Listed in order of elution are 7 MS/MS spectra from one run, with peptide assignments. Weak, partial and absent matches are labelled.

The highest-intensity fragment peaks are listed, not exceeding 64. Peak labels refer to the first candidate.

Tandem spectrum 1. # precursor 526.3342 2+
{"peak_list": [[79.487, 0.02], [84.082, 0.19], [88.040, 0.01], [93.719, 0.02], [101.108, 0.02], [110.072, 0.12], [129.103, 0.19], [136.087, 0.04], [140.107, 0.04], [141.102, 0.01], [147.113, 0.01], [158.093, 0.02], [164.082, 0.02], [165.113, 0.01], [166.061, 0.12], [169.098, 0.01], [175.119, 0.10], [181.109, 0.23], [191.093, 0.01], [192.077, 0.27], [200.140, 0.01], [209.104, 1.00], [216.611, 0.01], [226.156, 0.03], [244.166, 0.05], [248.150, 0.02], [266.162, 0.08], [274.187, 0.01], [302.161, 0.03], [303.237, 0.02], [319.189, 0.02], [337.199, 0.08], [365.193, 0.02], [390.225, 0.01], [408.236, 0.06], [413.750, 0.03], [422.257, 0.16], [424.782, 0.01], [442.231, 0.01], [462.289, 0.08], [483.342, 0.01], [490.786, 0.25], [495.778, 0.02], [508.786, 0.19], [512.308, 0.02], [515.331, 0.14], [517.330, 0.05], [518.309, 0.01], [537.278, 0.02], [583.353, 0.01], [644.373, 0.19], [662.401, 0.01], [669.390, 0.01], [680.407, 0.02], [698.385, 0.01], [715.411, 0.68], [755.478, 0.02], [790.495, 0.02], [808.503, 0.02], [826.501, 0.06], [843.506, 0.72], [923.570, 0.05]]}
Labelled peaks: {"84.082": "immonium K-NH3", "101.108": "a1", "129.103": "y1-H2O", "147.113": "y1", "226.156": "b2", "244.166": "y2", "462.289": "y9^2", "517.330": "precursor-H2O^2", "662.401": "b7-H2O", "680.407": "b7", "755.478": "y7", "790.495": "b8-H2O", "808.503": "b8", "923.570": "y9"}
First choice: KPAGAAK[Propionyl]KPK [0.40]

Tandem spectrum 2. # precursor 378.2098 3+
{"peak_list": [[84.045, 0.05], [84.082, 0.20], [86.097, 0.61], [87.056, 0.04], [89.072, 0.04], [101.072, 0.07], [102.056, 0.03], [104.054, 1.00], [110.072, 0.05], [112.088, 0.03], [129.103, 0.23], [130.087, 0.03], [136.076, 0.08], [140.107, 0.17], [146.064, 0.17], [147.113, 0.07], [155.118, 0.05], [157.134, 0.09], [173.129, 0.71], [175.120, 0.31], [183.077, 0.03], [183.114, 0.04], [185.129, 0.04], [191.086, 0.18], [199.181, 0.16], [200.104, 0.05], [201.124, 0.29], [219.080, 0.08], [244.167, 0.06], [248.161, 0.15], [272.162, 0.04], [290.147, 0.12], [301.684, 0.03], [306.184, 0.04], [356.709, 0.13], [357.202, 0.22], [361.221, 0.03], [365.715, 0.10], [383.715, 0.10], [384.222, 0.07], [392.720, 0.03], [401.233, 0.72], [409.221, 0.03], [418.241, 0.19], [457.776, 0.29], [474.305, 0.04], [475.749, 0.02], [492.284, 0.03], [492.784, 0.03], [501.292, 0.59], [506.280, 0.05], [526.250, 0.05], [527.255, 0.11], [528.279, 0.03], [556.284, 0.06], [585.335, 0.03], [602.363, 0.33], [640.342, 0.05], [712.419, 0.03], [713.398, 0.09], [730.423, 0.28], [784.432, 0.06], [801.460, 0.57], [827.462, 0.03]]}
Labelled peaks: {"84.045": "immonium Q-NH3", "84.082": "immonium K-NH3", "86.097": "immonium L/I", "101.072": "immonium Q", "104.054": "immonium M", "112.088": "immonium R-NH3", "157.134": "internal-LA-CO", "173.129": "internal-SL-CO", "175.120": "y1", "183.114": "internal-SL-H2O", "185.129": "internal-LA", "191.086": "a2", "200.104": "internal-AQ", "201.124": "internal-SL", "219.080": "b2", "272.162": "internal-SLA", "290.147": "y2", "301.684": "y4^2", "356.709": "y5-H2O^2", "357.202": "y5-NH3^2", "365.715": "y5^2", "392.720": "y6-NH3^2", "401.233": "y6^2", "418.241": "y3", "457.776": "y7^2", "492.284": "y8-H2O^2", "492.784": "y8-H2O^2+i", "501.292": "y8^2", "585.335": "y4-NH3", "602.363": "y4", "713.398": "y5-NH3", "730.423": "y5", "784.432": "y6-NH3", "801.460": "y6"}
First choice: MSLAQK[Propionyl]KDR [0.90]
Elemental formula: C47H85N15O15S
Theoretical neutral mass: 1131.6070 Da
Precursor mass error: +0.5 ppm
Bonds covered: 8 of 8
Protein match: Large ribosomal subunit protein uL18 (RPL5, P46777)

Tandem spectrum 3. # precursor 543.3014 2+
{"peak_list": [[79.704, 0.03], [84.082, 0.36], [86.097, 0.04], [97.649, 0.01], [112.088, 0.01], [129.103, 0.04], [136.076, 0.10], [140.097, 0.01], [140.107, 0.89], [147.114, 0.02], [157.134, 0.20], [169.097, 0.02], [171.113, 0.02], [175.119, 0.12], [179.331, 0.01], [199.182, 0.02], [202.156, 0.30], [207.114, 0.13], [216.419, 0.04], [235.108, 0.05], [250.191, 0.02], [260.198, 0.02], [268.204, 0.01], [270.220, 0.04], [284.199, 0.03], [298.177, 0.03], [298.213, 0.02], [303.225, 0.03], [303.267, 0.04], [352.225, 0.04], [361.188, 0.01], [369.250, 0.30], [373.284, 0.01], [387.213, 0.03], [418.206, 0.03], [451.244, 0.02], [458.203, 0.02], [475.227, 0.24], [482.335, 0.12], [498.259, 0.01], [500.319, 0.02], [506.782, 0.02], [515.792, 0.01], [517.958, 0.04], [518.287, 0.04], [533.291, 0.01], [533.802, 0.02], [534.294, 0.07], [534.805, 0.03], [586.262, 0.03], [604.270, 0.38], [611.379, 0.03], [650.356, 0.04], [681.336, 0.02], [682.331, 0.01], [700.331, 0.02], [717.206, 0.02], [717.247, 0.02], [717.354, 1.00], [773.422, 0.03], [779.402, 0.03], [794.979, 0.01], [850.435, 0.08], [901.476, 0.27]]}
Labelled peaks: {"86.097": "immonium L/I", "112.088": "immonium R-NH3", "157.134": "a1", "175.119": "y1", "270.220": "internal-K[Propionyl]L-CO", "298.213": "internal-K[Propionyl]L", "352.225": "b2-NH3", "361.188": "y3", "369.250": "b2", "418.206": "y4", "451.244": "y8^2", "458.203": "y5-NH3", "475.227": "y5", "482.335": "b3", "534.294": "precursor-H2O^2", "586.262": "y6-H2O", "604.270": "y6", "611.379": "b4", "700.331": "y7-NH3", "717.354": "y7", "901.476": "y8"}
First choice: K[Propionyl]K[Propionyl]LEGGGER [0.90]
Elemental formula: C46H80N14O16
Theoretical neutral mass: 1084.5877 Da
Precursor mass error: +0.5 ppm
Bonds covered: 7 of 8
Protein match: Histone H1.10 (H1-10, Q92522)

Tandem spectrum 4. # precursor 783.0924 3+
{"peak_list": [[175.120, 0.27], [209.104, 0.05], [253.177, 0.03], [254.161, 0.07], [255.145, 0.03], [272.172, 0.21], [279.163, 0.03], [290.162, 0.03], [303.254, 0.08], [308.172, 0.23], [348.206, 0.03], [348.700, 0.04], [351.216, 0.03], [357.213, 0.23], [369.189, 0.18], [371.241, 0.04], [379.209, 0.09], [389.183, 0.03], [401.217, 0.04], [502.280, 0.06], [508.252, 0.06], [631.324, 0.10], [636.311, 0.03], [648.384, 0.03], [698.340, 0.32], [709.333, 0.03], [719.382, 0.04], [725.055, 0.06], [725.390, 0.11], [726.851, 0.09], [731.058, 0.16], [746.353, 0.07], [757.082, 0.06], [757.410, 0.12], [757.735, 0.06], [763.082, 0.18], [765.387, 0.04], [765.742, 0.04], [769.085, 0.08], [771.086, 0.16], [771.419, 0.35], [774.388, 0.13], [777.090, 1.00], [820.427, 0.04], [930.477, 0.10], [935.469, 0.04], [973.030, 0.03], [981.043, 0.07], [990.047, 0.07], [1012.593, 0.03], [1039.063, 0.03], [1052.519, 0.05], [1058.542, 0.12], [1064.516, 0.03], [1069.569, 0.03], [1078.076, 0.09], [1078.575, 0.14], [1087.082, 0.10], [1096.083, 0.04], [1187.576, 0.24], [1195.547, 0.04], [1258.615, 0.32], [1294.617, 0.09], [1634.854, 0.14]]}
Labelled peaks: {"175.120": "y1", "254.161": "b2", "279.163": "y4^2", "348.206": "y5-H2O^2", "348.700": "y5-NH3^2", "357.213": "y5^2", "369.189": "b3", "401.217": "y3", "648.384": "y10^2", "731.058": "y18^3", "777.090": "precursor-H2O^3", "981.043": "y16-H2O^2", "990.047": "y16^2", "1052.519": "b9", "1078.076": "b18-H2O^2", "1078.575": "b18-NH3^2", "1087.082": "b18^2", "1096.083": "y18^2", "1634.854": "b14"}
First choice: RPDQQLQGEGK[Propionyl]IIDRRPER [0.35]

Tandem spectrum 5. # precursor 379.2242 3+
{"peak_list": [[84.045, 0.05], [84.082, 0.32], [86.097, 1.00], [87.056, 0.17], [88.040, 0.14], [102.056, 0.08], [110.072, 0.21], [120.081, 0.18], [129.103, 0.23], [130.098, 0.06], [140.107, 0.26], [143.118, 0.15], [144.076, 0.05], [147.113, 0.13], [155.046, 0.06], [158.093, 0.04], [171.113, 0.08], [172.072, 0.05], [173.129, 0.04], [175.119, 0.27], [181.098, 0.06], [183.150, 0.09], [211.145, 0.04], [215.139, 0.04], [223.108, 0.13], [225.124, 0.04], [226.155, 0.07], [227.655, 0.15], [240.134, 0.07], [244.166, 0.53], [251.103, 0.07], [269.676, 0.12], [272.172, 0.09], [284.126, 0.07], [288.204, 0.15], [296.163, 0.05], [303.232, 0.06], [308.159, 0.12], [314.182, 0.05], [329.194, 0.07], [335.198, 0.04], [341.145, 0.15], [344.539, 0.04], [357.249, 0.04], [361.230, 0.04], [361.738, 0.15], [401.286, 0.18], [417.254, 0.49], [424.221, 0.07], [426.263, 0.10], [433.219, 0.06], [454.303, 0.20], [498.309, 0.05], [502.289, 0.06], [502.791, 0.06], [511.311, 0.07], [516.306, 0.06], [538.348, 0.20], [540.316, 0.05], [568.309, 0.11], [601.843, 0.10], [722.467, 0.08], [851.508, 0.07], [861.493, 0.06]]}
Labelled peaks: {"84.045": "immonium E-H2O", "86.097": "immonium L/I", "87.056": "a1", "102.056": "immonium E", "110.072": "immonium H", "143.118": "internal-GI-CO", "144.076": "a2", "155.046": "b2-NH3", "158.093": "y1-NH3", "171.113": "internal-GI", "172.072": "b2", "175.119": "y1", "269.676": "y4^2", "288.204": "y2", "361.738": "y5^2", "401.286": "y3", "417.254": "y6-H2O^2", "426.263": "y6^2", "511.311": "y8^2", "538.348": "y4", "722.467": "y5", "851.508": "y6"}
First choice: NGIEK[Propionyl]HLLR [0.90]
Elemental formula: C50H86N16O14
Theoretical neutral mass: 1134.6509 Da
Precursor mass error: -0.2 ppm
Bonds covered: 8 of 8
Protein match: Asparagine synthetase [glutamine-hydrolyzing] (ASNS, P08243)

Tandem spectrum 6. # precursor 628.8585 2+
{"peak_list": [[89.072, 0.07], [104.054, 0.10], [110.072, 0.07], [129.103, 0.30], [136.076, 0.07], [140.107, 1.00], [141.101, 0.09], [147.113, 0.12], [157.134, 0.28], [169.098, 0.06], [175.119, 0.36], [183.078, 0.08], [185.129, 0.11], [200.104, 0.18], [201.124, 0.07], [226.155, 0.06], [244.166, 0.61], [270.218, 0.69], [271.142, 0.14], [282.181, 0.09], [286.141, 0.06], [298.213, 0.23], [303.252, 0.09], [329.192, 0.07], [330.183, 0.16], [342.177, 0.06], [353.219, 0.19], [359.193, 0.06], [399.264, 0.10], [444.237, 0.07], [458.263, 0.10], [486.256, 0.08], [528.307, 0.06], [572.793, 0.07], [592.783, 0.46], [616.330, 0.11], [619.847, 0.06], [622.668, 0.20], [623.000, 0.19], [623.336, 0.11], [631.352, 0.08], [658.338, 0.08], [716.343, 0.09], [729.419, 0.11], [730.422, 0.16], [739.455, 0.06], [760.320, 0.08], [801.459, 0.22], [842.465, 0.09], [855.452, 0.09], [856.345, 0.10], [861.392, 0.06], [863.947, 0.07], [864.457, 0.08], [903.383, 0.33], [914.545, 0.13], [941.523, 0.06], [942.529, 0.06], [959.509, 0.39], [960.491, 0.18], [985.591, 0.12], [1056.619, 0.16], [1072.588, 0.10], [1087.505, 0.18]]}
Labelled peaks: {"129.103": "y1-H2O", "147.113": "y1", "157.134": "a1", "226.155": "y2-H2O", "244.166": "y2", "270.218": "a2", "298.213": "b2", "359.193": "y3", "399.264": "b3", "458.263": "y4", "528.307": "b4", "616.330": "y6", "619.847": "precursor-H2O^2", "729.419": "y7", "959.509": "y9", "1072.588": "y10"}
First choice: K[Propionyl]LTELGTVDPK [0.90]
Elemental formula: C56H97N13O19
Theoretical neutral mass: 1255.7024 Da
Precursor mass error: +0.1 ppm
Bonds covered: 9 of 10
Protein match: Ras GTPase-activating-like protein IQGAP1 (IQGAP1, P46940)

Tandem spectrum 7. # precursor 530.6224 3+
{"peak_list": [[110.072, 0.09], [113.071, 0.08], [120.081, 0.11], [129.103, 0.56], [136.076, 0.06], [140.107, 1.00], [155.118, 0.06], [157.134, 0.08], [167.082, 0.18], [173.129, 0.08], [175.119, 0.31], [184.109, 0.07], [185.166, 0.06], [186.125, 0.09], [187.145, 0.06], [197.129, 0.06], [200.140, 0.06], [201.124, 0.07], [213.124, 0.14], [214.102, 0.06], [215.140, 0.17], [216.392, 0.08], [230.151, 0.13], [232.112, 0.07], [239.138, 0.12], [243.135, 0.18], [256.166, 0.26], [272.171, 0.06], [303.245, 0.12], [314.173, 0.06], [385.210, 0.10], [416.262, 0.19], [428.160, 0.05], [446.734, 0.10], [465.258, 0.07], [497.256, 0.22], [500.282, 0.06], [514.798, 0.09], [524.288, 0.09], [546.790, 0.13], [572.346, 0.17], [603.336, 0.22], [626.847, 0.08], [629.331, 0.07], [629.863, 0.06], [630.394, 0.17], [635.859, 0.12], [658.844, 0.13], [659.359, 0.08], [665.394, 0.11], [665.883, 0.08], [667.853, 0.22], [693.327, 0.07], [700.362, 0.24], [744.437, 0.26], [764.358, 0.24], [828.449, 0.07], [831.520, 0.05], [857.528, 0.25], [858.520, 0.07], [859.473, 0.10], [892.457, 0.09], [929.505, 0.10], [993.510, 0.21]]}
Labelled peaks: {"175.119": "y1", "239.138": "b2-NH3", "256.166": "b2", "385.210": "b3", "446.734": "y7^2", "465.258": "y8-CH4SO^2", "497.256": "y8^2", "500.282": "y4-CH4SO", "546.790": "y9^2", "603.336": "y10^2", "629.331": "y5-CH4SO", "635.859": "y11-CH4SO^2", "658.844": "y11-H2O^2", "667.853": "y11^2", "693.327": "y5", "700.362": "y6-CH4SO", "764.358": "y6", "892.457": "y7", "929.505": "y8-CH4SO", "993.510": "y8"}
First choice: AK[Propionyl]ELVTKAEM[Oxidation]LER [0.90]
Elemental formula: C68H120N18O23S
Theoretical neutral mass: 1588.8494 Da
Precursor mass error: -2.6 ppm
Bonds covered: 8 of 12
Protein match: Melanoma-associated antigen 4 (MAGEA4, P43358)

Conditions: The specimen is from Homo sapiens. The proteins had been digested by trypsin. Precursors were fragmented using HCD; instrument: Q Exactive HF.